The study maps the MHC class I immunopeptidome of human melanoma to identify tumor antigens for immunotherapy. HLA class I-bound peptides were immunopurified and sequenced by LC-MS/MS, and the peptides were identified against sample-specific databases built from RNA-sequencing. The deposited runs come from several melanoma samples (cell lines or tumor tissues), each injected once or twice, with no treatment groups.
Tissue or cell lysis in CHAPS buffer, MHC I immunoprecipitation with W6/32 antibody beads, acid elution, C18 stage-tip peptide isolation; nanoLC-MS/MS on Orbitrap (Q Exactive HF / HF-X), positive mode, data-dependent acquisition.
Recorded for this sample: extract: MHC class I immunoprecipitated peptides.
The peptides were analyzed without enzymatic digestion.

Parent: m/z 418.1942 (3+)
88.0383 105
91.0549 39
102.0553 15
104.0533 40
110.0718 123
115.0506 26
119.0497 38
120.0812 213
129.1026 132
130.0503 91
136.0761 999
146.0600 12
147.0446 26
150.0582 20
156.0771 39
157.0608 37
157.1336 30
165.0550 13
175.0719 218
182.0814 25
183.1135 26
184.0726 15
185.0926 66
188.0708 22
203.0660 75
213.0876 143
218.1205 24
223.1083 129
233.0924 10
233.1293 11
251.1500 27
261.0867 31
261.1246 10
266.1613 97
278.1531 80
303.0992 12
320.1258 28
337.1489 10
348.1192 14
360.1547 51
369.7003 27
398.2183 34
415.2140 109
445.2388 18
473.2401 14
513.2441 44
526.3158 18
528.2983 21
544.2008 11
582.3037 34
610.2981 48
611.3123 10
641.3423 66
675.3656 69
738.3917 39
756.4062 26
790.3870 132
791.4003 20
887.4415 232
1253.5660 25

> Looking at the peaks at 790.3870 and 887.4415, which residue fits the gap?
Gap 97.0545: proline (P), residue mass 97.0528.

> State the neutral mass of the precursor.
Mass (neutral) 1251.561 Da, computed as (m/z − 1.00728) × 3.

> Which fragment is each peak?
{"88.0383": "a1", "104.0533": "Imm-M", "110.0718": "Imm-H", "120.0812": "Imm-F", "136.0761": "Imm-Y", "150.0582": "y1", "175.0719": "a2", "185.0926": "internal PD-28", "203.0660": "b2", "213.0876": "internal PD", "251.1500": "internal LH", "261.1246": "y2-17", "266.1613": "internal HK", "278.1531": "y2", "348.1192": "b3-18", "360.1547": "internal PDF", "398.2183": "internal FLH", "415.2140": "y3", "473.2401": "internal PDFL", "513.2441": "internal DFLH", "526.3158": "internal FLHK", "528.2983": "y4", "610.2981": "internal PDFLH", "675.3656": "y5", "738.3917": "internal PDFLHK", "790.3870": "y6", "887.4415": "y7"}

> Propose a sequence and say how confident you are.
DSYPDFLHKM
Confidence: firm

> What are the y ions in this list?
y1, y2, y3, y4, y5, y6 and y7.

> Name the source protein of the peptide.
Zinc finger protein 644 (ZNF644, Q9H582), residues 827 to 836.

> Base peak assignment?
m/z 136.0761 is due to Imm-Y, that is, the immonium ion of tyrosine.

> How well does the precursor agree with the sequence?
The error is +1.1 ppm, given a calculated m/z of 418.1937.